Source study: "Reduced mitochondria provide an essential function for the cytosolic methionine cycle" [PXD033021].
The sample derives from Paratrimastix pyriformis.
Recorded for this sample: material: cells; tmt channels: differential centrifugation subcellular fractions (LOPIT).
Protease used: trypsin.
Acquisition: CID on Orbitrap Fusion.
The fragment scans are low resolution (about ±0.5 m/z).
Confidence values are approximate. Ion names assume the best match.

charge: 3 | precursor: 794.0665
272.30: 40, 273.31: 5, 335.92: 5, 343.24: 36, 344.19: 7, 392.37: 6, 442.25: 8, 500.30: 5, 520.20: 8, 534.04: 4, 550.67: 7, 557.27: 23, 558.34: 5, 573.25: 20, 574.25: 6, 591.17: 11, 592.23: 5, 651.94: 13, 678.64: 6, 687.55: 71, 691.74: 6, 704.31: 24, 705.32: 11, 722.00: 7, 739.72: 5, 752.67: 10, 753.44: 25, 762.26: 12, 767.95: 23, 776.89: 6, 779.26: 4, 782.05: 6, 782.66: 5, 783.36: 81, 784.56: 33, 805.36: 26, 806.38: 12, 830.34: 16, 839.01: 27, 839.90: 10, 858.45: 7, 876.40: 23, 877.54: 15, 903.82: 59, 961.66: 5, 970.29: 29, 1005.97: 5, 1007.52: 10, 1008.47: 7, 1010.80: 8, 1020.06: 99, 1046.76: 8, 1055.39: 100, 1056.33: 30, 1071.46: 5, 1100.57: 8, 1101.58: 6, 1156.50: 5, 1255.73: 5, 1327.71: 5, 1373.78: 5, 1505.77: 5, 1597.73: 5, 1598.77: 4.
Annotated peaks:
272.30  y2
343.24  y3
442.25  y4
557.27  y5
704.31  y6
805.36  y7
876.40  y8
1007.52  y9
1597.73  y15
573.25  b3
783.36  b5
1100.57  b8
651.94  b10^2
1373.78  b11
687.55  b11^2
752.67  b12^2
839.01  b14^2
970.29  b16^2
1055.39  b18^2
858.45  y8-18
779.26  b13-18^2
830.34  b14-18^2 or b14-17^2
558.34  y5+i
574.25  b3+i
705.32  y6+i
806.38  y7+i
877.54  y8+i
1008.47  y9+i
1101.58  b8+i
1598.77  y15+i
Ranked matches:
* [+229.1629]-TNQPLPGYSDAMATFDVAPR: 0.99
Molecular formula: C102[13C]4H163N26[15N]O33S
Precursor error: +1.9 ppm
Intensity explained: 59%
Bonds covered: 12 of 19
Organism: Paratrimastix pyriformis
Observed mass: 2379.178 Da